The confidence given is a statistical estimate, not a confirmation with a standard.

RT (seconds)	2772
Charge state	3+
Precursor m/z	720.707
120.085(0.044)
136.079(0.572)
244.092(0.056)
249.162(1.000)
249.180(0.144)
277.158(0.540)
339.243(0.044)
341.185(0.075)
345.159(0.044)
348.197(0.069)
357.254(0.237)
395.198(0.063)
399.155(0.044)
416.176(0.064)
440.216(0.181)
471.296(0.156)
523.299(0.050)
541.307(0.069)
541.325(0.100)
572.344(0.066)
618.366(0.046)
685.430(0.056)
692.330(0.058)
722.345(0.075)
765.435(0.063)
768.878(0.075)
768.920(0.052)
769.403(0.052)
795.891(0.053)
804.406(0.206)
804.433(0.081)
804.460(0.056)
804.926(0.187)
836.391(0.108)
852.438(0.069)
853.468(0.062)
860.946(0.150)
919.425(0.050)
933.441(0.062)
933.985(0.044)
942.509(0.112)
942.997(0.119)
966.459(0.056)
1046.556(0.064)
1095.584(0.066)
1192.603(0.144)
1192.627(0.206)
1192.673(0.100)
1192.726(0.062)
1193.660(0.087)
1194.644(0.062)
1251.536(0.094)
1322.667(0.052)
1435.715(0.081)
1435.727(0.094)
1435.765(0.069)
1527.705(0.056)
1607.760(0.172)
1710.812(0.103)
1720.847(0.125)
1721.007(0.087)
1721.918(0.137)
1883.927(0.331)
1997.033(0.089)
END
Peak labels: 357.25 y3 +PLK | 471.30 y4 +N | 618.37 y5 +F | 765.44 y6 +F | 852.44 y7 +S | 1095.58 y9 +DK | 1192.63 y10 +P | 1435.73 y12 +NE | 768.88 y13++ +T | 1607.76 y14 +A | 804.41 y14++ | 1720.85 y15 +I | 860.95 y15++ | 1883.93 y16 +Y | 942.51 y16++ | 1997.03 y17 +L | 277.16 b2 +YL | 440.22 b3 +Y | 339.24 y3-H2O | 795.89 y14-NH3++ | 933.44 y16-H2O++ | 933.99 y16-NH3++ | 836.39 b14-H2O++ | 136.08 a1 | 249.16 a2 | 244.09 internal-NE | 341.19 internal-PDK | 348.20 internal-YIA | 416.18 internal-ATNE | 722.35 internal-PDKSFF | 943.00 y16++ M+1
Sequences that fit:
- YLYIATNEPDKSFFNPLK, 99%
Mods: none
Chemical formula: C103H150N22O29
Matched intensity: 67%
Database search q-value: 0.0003
Measured neutral mass: 2159.099 Da

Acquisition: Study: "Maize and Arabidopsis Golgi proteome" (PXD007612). Species in the dataset: Arabidopsis thaliana and Zea mays. The protease used was trypsin. Spectra from TripleTOF 5600.